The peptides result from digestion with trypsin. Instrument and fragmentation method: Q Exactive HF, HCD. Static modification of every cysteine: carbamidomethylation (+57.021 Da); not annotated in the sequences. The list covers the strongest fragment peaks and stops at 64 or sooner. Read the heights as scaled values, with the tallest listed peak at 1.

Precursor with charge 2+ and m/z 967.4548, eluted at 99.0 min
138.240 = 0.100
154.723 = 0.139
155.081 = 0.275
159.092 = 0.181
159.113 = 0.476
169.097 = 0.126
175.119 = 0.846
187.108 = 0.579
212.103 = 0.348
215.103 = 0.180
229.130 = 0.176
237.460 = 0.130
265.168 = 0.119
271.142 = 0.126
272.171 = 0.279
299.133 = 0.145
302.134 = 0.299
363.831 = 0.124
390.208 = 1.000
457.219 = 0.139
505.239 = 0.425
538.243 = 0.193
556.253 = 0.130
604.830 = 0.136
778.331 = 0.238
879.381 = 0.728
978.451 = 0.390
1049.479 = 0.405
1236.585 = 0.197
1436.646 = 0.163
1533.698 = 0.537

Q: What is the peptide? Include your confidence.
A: VSVDPGGSWAVTASDDGSAR - secure, 99%

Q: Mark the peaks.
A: int. PG (155.081); imm(W) (159.092); a2 (159.113); b2-H2O (169.097); y1 (175.119); b2 (187.108); int. PGG (212.103); int. VD (215.103); y2-NH3 (229.130); int. PGGS (299.133); int. SVD (302.134); y4 (390.208); y5 (505.239); int. PGGSWA (556.253); y8 (778.331); y9 (879.381); y10 (978.451); y11 (1049.479); y15 (1436.646); y16 (1533.698)